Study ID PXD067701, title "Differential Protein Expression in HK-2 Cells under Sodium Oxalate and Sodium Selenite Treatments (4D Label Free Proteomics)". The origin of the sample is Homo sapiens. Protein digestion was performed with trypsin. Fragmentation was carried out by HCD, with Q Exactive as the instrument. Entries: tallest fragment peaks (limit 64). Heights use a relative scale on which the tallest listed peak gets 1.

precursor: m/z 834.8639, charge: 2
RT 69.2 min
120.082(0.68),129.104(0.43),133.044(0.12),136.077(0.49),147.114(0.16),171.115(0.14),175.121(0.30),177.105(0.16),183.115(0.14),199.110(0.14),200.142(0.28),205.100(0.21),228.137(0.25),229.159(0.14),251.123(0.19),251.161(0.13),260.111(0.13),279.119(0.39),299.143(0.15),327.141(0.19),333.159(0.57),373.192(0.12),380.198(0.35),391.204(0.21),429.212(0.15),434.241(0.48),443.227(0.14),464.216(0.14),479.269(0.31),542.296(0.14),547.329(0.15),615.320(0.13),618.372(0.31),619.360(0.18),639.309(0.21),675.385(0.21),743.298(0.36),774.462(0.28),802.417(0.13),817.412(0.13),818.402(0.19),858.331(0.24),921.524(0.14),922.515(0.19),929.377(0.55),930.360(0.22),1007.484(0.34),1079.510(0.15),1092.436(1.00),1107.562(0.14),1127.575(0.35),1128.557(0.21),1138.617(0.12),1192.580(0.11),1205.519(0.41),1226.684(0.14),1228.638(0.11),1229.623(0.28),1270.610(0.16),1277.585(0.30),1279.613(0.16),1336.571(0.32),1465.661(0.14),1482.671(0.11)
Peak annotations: 175.12 y1; 743.30 y5; 858.33 y6; 929.38 y7; 1092.44 y8; 1205.52 y9; 1336.57 y10; 205.10 b2; 333.16 b3; 177.11 a2; 373.19 int(QML); 120.08 Imm-F; 133.04 Imm-C(cam); 136.08 Imm-Y
Putative peptide: GFQMLYADC[Carbamidomethyl]YMNR (prob. 99%)
Molecular formula: C72H105N19O21S3; Calculated monoisotopic mass: 1667.6895 Da; Precursor error: +14.2 ppm; Bonds covered: 8 of 12; Protein's organism: Homo sapiens; Neutral mass: 1667.713 Da; Peptide ends: one end was not made by the enzyme; Order taken from the database: G1-F2, C9-N12